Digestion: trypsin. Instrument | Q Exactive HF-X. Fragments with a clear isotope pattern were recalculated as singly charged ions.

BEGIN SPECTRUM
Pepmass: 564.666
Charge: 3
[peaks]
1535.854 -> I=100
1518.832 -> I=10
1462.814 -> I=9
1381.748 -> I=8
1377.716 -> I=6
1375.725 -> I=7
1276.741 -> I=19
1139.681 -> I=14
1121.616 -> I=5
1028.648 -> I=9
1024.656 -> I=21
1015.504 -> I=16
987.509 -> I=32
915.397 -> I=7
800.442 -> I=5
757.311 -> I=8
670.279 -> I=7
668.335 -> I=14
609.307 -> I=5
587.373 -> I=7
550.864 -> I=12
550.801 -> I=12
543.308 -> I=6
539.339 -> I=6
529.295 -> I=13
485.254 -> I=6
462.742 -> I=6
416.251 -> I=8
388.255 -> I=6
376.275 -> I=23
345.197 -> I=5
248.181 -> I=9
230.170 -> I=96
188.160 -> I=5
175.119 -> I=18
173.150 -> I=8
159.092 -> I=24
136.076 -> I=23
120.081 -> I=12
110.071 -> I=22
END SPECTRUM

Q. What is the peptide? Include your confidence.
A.
1. [+229.1629]-WHDK[+229.1629]QYK[+229.1629]	almost certain, 99%

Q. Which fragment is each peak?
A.
mz,ion
110.071,H immonium
136.076,Y immonium
159.092,W immonium
230.170,tag ion
376.275,y1+
388.255,a1+
416.251,b1+
539.339,y2+
668.335,b3+
1024.656,y4+
1139.681,y5+
1276.741,y6+

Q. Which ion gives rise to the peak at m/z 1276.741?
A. mz=1276.741; ion=y6+; description=the last 6 residues (HDKQYK), charge 1+